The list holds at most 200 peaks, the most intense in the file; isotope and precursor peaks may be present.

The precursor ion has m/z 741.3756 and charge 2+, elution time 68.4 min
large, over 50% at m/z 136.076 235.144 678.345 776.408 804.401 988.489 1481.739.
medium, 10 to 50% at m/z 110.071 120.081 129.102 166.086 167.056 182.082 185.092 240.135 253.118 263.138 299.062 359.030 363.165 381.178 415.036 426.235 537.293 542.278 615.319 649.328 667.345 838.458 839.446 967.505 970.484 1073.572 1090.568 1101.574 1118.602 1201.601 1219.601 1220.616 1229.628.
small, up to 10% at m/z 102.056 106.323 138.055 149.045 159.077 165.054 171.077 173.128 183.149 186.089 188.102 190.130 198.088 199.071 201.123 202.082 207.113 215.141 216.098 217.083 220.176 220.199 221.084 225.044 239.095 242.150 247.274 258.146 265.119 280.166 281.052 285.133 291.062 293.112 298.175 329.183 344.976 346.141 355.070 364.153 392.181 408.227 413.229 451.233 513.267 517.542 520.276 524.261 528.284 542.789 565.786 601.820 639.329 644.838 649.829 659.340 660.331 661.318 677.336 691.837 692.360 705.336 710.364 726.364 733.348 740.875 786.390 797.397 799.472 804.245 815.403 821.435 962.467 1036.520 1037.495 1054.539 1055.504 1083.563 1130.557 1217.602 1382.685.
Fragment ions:
m/z 102.056: immonium E
m/z 110.071: immonium H
m/z 120.081: immonium F
m/z 136.076: immonium Y
m/z 166.086: y1
m/z 173.128: internal SI-28
m/z 185.092: internal PS
m/z 188.102: internal QS-28
m/z 198.088: internal QS-18
m/z 201.123: internal SI
m/z 216.098: internal QS
m/z 235.144: a2
m/z 240.135: internal EK-18
m/z 242.150: internal IQ
m/z 253.118: y2
m/z 258.146: internal EK
m/z 263.138: b2
m/z 265.119: internal YE-28
m/z 280.166: internal PSI-18
m/z 285.133: internal FH
m/z 293.112: internal YE
m/z 298.175: internal PSI
m/z 329.183: internal SIQ
m/z 363.165: y3-18
m/z 364.153: y3-17
m/z 381.178: y3
m/z 392.181: b3
m/z 413.229: internal KFH
m/z 426.235: internal PSIQ
m/z 451.233: b7(2+)
m/z 513.267: internal PSIQS
m/z 520.276: b4
m/z 542.278: b9-18(2+)
m/z 615.319: b10(2+)
m/z 649.328: b5-18
m/z 660.331: y6-18
m/z 661.318: y6-17
m/z 667.345: b5
m/z 678.345: y6
m/z 691.837: y11(2+)
m/z 776.408: a6
m/z 786.390: b6-18
m/z 797.397: y7-18
m/z 804.401: b6
m/z 815.403: y7
m/z 962.467: y8
m/z 970.484: b8-18
m/z 988.489: b8
m/z 1073.572: a9
m/z 1083.563: b9-18
m/z 1090.568: y9
m/z 1101.574: b9
m/z 1201.601: y10-18
m/z 1219.601: y10
m/z 1229.628: b10
m/z 1382.685: y11
m/z 1481.739: prec
Proposed peptides:
- VYEKFHPSIQSF, probability 0.99
Monoisotopic mass: 1480.7351 Da
Precursor error: +1.1 ppm
Intensity explained: 74%
Bonds covered: 11 of 11
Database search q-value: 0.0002
Protein: Mitochondrial ubiquitin ligase activator of NFKB 1 (MUL1, Q969V5)
Protein positions: 155-166
Organism: Homo sapiens
Order taken from the database: none

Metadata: Sample species: Homo sapiens. Conditions of this sample: extract: MHC class I immunoprecipitated peptides. These are peptides measured without any protease digest. MS/MS acquired on orbitrap.